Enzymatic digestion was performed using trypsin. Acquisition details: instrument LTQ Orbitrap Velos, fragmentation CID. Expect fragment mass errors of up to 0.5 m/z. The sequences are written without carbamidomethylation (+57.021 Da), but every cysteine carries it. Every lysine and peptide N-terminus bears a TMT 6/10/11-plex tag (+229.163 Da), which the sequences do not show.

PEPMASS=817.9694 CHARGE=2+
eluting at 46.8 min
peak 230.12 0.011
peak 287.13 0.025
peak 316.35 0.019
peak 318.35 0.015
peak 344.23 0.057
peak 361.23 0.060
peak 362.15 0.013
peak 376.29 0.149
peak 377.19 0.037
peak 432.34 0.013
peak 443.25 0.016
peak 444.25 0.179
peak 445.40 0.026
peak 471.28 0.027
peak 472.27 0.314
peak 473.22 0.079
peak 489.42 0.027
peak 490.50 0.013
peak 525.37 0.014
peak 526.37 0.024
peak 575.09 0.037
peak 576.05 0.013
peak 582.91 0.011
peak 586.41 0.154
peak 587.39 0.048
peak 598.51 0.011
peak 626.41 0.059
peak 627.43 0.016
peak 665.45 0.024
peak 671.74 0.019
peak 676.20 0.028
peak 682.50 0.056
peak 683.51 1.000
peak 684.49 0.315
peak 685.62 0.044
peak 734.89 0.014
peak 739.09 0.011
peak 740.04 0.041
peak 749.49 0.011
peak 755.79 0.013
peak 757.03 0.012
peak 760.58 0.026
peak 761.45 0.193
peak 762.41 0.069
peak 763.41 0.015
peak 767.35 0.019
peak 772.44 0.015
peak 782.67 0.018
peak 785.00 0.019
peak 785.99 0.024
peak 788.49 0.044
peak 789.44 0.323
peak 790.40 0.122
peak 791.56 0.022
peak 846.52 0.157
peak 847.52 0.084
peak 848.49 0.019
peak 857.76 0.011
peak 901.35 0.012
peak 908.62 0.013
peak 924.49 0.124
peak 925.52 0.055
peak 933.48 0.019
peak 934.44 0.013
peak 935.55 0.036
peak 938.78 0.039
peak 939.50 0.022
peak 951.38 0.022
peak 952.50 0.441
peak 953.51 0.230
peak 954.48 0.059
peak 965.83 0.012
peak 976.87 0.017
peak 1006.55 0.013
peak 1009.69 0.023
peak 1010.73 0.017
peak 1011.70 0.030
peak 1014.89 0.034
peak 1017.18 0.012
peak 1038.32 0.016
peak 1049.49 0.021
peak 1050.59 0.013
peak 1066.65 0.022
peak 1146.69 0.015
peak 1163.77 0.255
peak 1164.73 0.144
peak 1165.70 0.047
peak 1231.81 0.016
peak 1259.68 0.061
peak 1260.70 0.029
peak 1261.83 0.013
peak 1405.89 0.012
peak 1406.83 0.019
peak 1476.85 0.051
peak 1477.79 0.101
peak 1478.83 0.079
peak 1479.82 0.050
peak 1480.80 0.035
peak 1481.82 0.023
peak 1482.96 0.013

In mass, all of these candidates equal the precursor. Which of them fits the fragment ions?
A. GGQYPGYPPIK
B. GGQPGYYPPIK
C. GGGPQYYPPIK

B - GGQPGYYPPIK. Tally of matched b and y ions: 14 for A, 17 for B and 14 for C.

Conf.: 99%
Marked peaks: 287.13 [b1]; 344.23 [b2]; 376.29 [y1]; 377.19 [y1 13C]; 444.25 [a3]; 471.28 [y2-H2O]; 472.27 [b3]; 473.22 [b3 13C]; 489.42 [y2]; 586.41 [y3]; 587.39 [y3 13C]; 626.41 [b5]; 627.43 [b5 13C]; 665.45 [y4-H2O]; 683.51 [y4]; 684.49 [y4 13C]; 761.45 [a6]; 789.44 [b6]; 790.40 [b6 13C]; 846.52 [y5]; 847.52 [y5 13C]; 924.49 [a7]; 935.55 [b7-NH3]; 952.50 [b7]; 953.51 [b7 13C]; 1009.69 [y6]; 1010.73 [y6 13C]; 1049.49 [b8]; 1050.59 [b8 13C]; 1066.65 [y7]; 1163.77 [y8]; 1164.73 [y8 13C]; 1259.68 [b10]; 1260.70 [b10 13C]